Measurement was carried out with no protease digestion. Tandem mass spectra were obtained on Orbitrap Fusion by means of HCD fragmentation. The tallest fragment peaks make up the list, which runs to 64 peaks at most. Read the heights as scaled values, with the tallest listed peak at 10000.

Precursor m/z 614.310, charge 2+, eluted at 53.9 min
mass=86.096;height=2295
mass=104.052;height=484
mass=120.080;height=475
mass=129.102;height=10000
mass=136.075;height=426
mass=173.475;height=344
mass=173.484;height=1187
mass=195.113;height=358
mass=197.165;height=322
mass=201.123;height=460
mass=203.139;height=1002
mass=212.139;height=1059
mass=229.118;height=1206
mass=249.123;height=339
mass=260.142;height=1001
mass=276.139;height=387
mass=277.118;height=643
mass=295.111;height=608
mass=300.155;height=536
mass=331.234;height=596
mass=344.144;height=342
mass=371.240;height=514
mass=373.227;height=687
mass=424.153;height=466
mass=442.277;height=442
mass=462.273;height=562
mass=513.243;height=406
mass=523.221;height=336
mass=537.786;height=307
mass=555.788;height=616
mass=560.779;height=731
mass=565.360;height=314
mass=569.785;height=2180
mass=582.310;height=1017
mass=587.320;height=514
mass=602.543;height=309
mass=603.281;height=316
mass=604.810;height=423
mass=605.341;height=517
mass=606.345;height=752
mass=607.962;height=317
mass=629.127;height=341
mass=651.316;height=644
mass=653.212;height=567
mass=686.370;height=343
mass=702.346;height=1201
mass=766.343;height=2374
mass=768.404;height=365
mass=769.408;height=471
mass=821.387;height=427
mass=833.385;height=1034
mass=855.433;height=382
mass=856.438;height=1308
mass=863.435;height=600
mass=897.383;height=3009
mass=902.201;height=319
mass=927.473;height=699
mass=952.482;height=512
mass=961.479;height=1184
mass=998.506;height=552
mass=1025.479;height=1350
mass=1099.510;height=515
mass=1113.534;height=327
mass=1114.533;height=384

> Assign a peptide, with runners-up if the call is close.
KM[Oxidation]FEVDMKIA
Est. probability: 99%

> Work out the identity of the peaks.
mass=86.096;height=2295 imm(L/I)
mass=104.052;height=484 imm(M)
mass=120.080;height=475 imm(F)
mass=129.102;height=10000 ?
mass=136.075;height=426 ?
mass=173.475;height=344 ?
mass=173.484;height=1187 ?
mass=195.113;height=358 ?
mass=197.165;height=322 ?
mass=201.123;height=460 ?
mass=203.139;height=1002 y2
mass=212.139;height=1059 b2-64
mass=229.118;height=1206 ?
mass=249.123;height=339 ?
mass=260.142;height=1001 ?
mass=276.139;height=387 b2
mass=277.118;height=643 ?
mass=295.111;height=608 ?
mass=300.155;height=536 ?
mass=331.234;height=596 y3
mass=344.144;height=342 internal-EVD
mass=371.240;height=514 ?
mass=373.227;height=687 internal-MKI
mass=424.153;height=466 internal-M[Oxidation]FE
mass=442.277;height=442 ?
mass=462.273;height=562 y4
mass=513.243;height=406 b8(2+)
mass=523.221;height=336 internal-M[Oxidation]FEV
mass=537.786;height=307 ?
mass=555.788;height=616 ?
mass=560.779;height=731 b9-18(2+)
mass=565.360;height=314 ?
mass=569.785;height=2180 b9(2+)
mass=582.310;height=1017 prec-64(2+)
mass=587.320;height=514 b5-64
mass=602.543;height=309 ?
mass=603.281;height=316 ?
mass=604.810;height=423 ?
mass=605.341;height=517 ?
mass=606.345;height=752 ?
mass=607.962;height=317 ?
mass=629.127;height=341 ?
mass=651.316;height=644 b5
mass=653.212;height=567 ?
mass=686.370;height=343 ?
mass=702.346;height=1201 b6-64
mass=766.343;height=2374 b6
mass=768.404;height=365 ?
mass=769.408;height=471 ?
mass=821.387;height=427 ?
mass=833.385;height=1034 b7-64
mass=855.433;height=382 ?
mass=856.438;height=1308 ?
mass=863.435;height=600 ?
mass=897.383;height=3009 b7
mass=902.201;height=319 ?
mass=927.473;height=699 ?
mass=952.482;height=512 y8
mass=961.479;height=1184 b8-64
mass=998.506;height=552 ?
mass=1025.479;height=1350 b8
mass=1099.510;height=515 y9
mass=1113.534;height=327 ?
mass=1114.533;height=384 ?